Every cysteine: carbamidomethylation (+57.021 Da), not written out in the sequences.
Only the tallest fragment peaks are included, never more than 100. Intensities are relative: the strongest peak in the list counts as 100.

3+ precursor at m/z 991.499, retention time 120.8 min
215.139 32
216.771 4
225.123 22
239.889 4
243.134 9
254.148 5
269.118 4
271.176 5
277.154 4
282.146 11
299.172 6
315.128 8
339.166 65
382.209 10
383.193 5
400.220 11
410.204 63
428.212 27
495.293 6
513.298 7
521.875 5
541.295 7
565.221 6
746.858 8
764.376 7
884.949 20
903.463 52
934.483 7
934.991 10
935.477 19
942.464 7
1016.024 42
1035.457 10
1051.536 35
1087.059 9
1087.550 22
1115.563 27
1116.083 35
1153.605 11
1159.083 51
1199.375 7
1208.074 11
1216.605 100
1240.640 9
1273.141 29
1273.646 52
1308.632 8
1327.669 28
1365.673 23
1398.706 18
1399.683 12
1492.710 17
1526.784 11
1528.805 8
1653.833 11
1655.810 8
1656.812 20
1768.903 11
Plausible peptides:
  ELGGAIDSGAAYVLEQASSHIGNSTQAAVR: 99%
Modified residues: none | Monoisotopic mass: 2971.4635 Da | Intensity explained: 77% | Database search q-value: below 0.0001 | Source protein: Atlastin-3 (Atl3, Q91YH5) | Order not fixed by the main ion series: E1-L2, G3-A5, H20-I21, G22-V29
Peak identities:
215.139	a2
225.123	b2-H2O
243.134	b2
282.146	b3-H2O
299.172	int LGGA
339.166	b4-H2O
400.220	a5
410.204	b5-H2O
428.212	b5
541.295	b6
884.949	y17^2
903.463	y9
934.483	y18^2
934.991	y18^2 isotope
942.464	b11
1016.024	y19^2
1051.536	y20^2
1087.059	y21^2
1115.563	y22^2
1153.605	y11
1159.083	y23^2
1208.074	y24-NH3^2
1216.605	y24^2
1240.640	y12
1273.141	y25^2
1273.646	y25^2 isotope
1327.669	y13
1365.673	y28^2
1398.706	y14
1399.683	b29^2
1526.784	y15
1655.810	y16
1768.903	y17

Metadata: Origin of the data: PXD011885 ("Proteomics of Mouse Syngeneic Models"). The biological source of the sample is Mus musculus. Recorded for this sample: strain: EMT6; tumor type: breast cancer; extract: membrane-enriched fraction. For digestion, trypsin was used. Instrument = Q Exactive; fragmentation = HCD.